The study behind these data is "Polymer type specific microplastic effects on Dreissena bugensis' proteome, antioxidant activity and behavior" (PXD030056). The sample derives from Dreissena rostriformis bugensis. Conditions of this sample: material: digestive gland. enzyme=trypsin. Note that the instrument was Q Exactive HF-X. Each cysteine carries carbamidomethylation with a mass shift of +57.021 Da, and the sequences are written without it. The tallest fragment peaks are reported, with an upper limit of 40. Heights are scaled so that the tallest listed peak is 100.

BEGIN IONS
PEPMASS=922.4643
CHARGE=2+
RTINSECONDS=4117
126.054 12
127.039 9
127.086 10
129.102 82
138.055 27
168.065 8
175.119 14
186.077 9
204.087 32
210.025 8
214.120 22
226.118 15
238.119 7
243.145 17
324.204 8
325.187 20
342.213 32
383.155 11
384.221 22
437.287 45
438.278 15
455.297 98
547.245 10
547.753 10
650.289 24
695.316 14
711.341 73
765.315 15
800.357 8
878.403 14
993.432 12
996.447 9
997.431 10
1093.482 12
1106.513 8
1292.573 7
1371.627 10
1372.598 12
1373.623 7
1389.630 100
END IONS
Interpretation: VNKLPGEIDIDNCQTK
Est. probability: 99%
Alternatives: none close
Formula: C77H130N22O28S | Monoisotopic mass: 1842.9146 Da | Mass error: -0.3 ppm | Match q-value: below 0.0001 | Source protein: CS domain-containing protein (DPMN_000799, A0A9D4RPT6) | Observed mass: 1842.914 Da
Fragment ions:
129.10: y1-H2O
214.12: b2
243.15: internal NK
324.20: b3-H2O
325.19: b3-NH3
342.21: b3
437.29: b4-H2O
438.28: b4-NH3
455.30: b4
650.29: y5
695.32: y12++
765.32: y6
878.40: y7
993.43: y8
1106.51: y9
1292.57: y11
1371.63: y12-H2O
1372.60: y12-NH3
1389.63: y12